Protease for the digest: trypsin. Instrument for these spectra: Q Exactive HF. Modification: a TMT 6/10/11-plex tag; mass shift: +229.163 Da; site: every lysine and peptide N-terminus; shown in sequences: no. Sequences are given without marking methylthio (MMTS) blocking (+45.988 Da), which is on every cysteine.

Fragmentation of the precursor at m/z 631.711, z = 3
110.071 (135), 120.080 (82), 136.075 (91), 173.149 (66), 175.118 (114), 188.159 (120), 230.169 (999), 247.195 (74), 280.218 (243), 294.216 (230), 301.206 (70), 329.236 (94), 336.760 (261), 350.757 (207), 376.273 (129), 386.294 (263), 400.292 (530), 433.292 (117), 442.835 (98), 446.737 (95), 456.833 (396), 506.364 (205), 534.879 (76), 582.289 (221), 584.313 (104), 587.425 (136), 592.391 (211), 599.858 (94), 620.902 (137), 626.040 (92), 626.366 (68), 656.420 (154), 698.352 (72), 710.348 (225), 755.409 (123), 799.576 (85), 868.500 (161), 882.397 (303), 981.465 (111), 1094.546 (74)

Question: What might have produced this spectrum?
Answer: KLVIVGDGACGK 99%

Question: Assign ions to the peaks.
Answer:
230.169: whole tag
400.292: b3 2+
456.833: b4 2+
882.397: y7
294.216: b1 2+
710.348: y5
582.289: y3
592.391: b7 2+
350.757: b2 2+
506.364: b5 2+
656.420: b9 2+
620.902: b8 2+
587.425: b1
376.273: y1
433.292: y2
981.465: y8
626.040: precursor-NH3 3+
799.576: b3
534.879: b6 2+
1094.546: y9

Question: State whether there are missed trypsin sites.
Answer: The sequence shows 1: after K1.

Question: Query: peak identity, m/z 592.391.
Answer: The signal at m/z 592.391 corresponds to b7 2+, namely the first 7 residues (KLVIVGD), charge 2+.